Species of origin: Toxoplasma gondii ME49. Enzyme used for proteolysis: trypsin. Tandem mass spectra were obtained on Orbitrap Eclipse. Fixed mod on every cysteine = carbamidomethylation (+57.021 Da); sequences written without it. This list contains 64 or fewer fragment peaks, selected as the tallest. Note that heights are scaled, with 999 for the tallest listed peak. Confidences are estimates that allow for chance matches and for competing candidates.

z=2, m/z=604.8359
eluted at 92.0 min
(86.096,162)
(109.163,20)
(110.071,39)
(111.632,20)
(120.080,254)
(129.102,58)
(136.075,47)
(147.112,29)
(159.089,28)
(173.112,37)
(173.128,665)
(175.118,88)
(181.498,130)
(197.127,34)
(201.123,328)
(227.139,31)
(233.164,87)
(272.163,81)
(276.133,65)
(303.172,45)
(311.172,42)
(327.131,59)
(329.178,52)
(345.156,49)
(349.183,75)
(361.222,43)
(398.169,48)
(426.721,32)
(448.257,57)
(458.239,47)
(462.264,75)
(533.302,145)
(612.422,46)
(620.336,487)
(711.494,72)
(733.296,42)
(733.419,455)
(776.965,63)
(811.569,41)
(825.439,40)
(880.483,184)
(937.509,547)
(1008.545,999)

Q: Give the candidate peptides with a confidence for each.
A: {"SIAGFLSALSSR": 0.99}

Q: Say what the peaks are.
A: Imm-L/I (86.096); Imm-F (120.080); a2 (173.128); y1 (175.118); b2 (201.123); b3 (272.163); AGF internal (276.133); b4-H2O (311.172); b4 (329.178); y3 (349.183); b5-H2O (458.239); y4 (462.264); y5 (533.302); y6 (620.336); y7 (733.419); y8 (880.483); y9 (937.509); y10 (1008.545)

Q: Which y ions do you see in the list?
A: y1, y3, y4, y5, y6, y7, y8, y9 and y10.

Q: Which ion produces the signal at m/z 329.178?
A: You are looking at b4 at m/z 329.178, which corresponds to the first 4 residues (SIAG), charge 1+.